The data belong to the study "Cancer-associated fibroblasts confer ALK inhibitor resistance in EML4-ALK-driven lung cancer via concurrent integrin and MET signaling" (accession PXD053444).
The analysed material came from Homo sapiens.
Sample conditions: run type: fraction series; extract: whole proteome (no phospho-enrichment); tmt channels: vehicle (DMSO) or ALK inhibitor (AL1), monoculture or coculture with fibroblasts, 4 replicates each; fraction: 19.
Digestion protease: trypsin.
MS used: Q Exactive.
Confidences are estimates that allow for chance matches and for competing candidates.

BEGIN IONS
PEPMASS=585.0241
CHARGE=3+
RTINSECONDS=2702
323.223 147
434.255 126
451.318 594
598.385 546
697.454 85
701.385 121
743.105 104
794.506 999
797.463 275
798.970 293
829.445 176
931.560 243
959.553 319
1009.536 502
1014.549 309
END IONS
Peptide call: (+304.21)-ERQQLPVFK(+304.21) (prob. 99%)
Modifications: a TMTpro tag on the N-terminus and a TMTpro tag on K9 | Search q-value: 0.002 | Source protein: ATP-dependent RNA helicase DHX29 (DHX29, Q7Z478) | Protein positions: 568-576 | Protein's organism: Homo sapiens | Observed mass: 1752.050 Da
What each peak is: b1 = 434.255, y1 = 451.318, y2 = 598.385, y3 = 697.454, b3-NH3 = 701.385, y4 = 794.506, b4-NH3 = 829.445, a5 = 931.560, b5 = 959.553